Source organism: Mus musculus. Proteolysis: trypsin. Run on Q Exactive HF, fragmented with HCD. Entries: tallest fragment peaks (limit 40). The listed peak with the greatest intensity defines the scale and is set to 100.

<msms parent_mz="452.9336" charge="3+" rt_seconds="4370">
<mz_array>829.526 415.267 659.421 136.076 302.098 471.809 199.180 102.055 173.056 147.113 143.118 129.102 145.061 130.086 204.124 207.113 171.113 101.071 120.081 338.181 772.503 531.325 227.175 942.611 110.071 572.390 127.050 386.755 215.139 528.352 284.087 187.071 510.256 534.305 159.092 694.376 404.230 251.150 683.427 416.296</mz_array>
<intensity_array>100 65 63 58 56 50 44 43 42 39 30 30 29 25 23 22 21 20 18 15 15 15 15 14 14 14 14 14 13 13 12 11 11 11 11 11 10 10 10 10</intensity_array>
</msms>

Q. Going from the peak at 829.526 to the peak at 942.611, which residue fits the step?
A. The two peaks differ by 113.085; this matches leucine or isoleucine (L/I), residue mass 113.084.

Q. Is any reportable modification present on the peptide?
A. No reportable modification.

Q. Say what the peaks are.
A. 829.53 [y8], 415.27 [y8++], 659.42 [y6], 302.10 [b3], 471.81 [y9++], 199.18 [int II-CO], 102.06 [immonium E], 173.06 [b2], 147.11 [y1], 143.12 [int IG-CO], 129.10 [y1-H2O], 145.06 [a2], 130.09 [y1-NH3], 171.11 [int IG], 772.50 [y7], 227.18 [int II], 942.61 [y9], 572.39 [y5], 386.76 [y7++], 528.35 [y10++], 284.09 [b3-H2O], 187.07 [int GE], 510.26 [b5-H2O]

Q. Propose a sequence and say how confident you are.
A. DGEIIGLSGRVLK
How sure: very strong, 99%
Also possible: none in contention

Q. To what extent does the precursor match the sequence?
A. Taking 452.9330 as the calculated m/z, the error equals +1.3 ppm.

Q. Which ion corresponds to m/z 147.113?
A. The ion observed at m/z 147.113 is y1. It represents the last residue (K), charge 1+.